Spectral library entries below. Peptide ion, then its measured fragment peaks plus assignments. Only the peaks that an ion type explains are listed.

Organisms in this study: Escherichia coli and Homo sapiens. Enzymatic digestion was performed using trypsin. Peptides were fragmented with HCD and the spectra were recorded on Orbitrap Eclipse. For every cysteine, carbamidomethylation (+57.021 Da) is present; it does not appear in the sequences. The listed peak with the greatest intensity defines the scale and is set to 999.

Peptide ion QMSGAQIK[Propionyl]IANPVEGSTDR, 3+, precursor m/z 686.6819
169.133 ... 151 int PV-CO
175.119 ... 278 y1+
185.128 ... 112 int IA
197.128 ... 100 int PV
298.212 ... 119 int IK[Propionyl]
430.709 ... 249 y8++
450.734 ... 202 b8++
458.171 ... 130 b5-NH3+
535.248 ... 366 y5+
586.231 ... 126 b6-NH3+
646.279 ... 107 y6-H2O+
664.290 ... 500 y6+
698.330 ... 116 b7-H2O+
699.316 ... 169 b7-NH3+
716.345 ... 208 b7+
763.358 ... 188 y7+
860.411 ... 999 y8+
882.451 ... 124 b8-H2O+
883.443 ... 110 b8-NH3+
900.461 ... 194 b8+
974.455 ... 379 y9+
1045.490 ... 395 y10+
1158.574 ... 225 y11+
Probability: 90%